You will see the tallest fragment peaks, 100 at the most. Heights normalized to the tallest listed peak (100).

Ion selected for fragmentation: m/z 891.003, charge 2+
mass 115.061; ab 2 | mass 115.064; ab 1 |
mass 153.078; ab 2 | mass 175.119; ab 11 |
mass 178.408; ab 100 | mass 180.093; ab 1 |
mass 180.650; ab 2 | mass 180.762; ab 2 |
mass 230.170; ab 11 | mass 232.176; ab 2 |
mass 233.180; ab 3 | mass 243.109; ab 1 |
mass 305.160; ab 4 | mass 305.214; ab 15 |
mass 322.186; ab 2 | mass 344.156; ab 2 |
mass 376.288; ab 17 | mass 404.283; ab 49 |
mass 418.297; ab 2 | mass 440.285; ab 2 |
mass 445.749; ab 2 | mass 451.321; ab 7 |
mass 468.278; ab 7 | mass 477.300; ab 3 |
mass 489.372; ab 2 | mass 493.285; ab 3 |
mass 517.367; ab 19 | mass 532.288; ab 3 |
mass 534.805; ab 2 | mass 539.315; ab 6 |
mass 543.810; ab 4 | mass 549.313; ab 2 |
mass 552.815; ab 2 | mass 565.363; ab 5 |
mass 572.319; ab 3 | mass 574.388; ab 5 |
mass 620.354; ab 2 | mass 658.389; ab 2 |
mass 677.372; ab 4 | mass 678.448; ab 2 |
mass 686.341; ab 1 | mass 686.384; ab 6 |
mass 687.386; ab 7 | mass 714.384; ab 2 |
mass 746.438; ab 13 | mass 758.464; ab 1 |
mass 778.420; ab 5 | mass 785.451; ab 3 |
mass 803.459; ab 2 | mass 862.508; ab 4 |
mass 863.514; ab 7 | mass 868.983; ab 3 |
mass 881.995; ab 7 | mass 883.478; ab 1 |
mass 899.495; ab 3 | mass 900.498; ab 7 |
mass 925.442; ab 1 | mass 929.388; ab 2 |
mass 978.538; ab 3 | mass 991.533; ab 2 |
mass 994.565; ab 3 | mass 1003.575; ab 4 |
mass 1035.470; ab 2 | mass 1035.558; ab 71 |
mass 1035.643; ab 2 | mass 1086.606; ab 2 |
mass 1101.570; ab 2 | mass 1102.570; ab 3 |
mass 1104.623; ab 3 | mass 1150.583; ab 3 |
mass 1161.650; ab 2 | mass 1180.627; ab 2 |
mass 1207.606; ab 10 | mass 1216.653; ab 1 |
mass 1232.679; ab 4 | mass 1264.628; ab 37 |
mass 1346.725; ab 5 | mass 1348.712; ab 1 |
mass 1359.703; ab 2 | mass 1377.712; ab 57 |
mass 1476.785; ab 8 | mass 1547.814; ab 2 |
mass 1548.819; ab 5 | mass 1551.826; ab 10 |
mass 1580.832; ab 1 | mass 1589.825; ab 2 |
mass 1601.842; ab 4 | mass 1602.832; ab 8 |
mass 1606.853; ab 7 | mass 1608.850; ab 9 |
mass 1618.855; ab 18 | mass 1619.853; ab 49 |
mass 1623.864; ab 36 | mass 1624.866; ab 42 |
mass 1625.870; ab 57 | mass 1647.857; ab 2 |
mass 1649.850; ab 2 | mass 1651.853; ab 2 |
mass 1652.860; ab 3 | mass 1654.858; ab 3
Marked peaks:
* 1035.558 = y10
* 1377.712 = y14
* 404.283 = b1
* 1264.628 = y13
* 517.367 = b2
* 376.288 = a1
* 305.214 = tag ion
* 746.438 = b5
* 175.119 = y1
* 1207.606 = y12
* 881.995 = precursor-H2O++
* 1346.725 = b12
* 574.388 = b3
* 778.420 = y7
* 677.372 = y6
* 305.160 = y2-NH3
* 1003.575 = b8
* 1232.679 = b11
* 532.288 = y4-NH3
* 785.451 = b6-H2O
* 978.538 = y9
* 1150.583 = y11
* 1104.623 = b9
* 549.313 = y4
* 322.186 = y2
* 1359.703 = y14-H2O
* 1086.606 = b9-H2O
* 620.354 = y5
* 1161.650 = b10
* 344.156 = internal-TGAN
* 803.459 = b6
* 489.372 = a2
* 243.109 = internal-GAN
Shortlist: {"[TMTpro]-VIGGDGSLTGANLFR": "55%", "[TMTpro]-VIGGDGSLTGANIFR": "30%"}
Mass alone cannot separate the I and L versions.
Measured neutral mass: 1779.991 Da

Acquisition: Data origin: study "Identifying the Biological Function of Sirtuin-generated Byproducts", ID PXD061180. This one is from Homo sapiens. Proteins were cut into peptides with trypsin. The instrument was Orbitrap Fusion Lumos, and the fragmentation method was HCD.